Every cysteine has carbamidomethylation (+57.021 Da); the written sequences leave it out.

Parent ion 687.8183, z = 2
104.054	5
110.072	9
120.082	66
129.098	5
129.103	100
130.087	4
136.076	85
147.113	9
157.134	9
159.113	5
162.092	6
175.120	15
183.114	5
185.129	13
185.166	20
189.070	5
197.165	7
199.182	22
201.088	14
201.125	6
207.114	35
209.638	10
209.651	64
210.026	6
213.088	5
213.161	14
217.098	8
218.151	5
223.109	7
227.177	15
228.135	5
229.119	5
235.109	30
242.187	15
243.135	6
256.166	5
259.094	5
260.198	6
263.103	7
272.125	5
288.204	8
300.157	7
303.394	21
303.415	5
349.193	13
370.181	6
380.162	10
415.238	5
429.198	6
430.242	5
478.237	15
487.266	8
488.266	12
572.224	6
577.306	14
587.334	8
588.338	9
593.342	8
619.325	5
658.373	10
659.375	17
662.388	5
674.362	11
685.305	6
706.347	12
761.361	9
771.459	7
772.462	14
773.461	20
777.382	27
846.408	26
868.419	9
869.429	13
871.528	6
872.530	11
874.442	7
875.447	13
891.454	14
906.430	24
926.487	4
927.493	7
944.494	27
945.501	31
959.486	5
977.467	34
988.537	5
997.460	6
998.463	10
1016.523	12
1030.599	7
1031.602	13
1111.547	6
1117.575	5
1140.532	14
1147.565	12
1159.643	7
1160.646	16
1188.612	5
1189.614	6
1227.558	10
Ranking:
- FSYAEAEVEMAK (confidence 0.99)
Molecular formula: C61H91N13O21S; Mass error: +3.4 ppm; Bonds covered: 11 of 11; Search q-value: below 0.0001; Protein's organism: Drosophila melanogaster; Residues whose order the peaks leave open: none
Peak annotations: Imm-M = 104.05; Imm-F = 120.08; y1-18 = 129.10; y1-17 = 130.09; Imm-Y = 136.08; y1 = 147.11; y2-17 = 201.13; a2 = 207.11; b2-18 = 217.10; y2 = 218.15; b2 = 235.11; AEA internal = 272.13; AEV internal = 300.16; y3 = 349.19; a3 = 370.18; b3-18 = 380.16; EAEV internal = 429.20; y4 = 478.24; y5 = 577.31; y6 = 706.35; y7 = 777.38; y8 = 906.43; y9 = 977.47; y10 = 1140.53; y11 = 1227.56

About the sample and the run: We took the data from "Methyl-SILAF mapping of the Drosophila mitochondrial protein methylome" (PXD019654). Sample organism: Drosophila melanogaster. Cleavage enzyme: trypsin. Precursor fragmentation: HCD.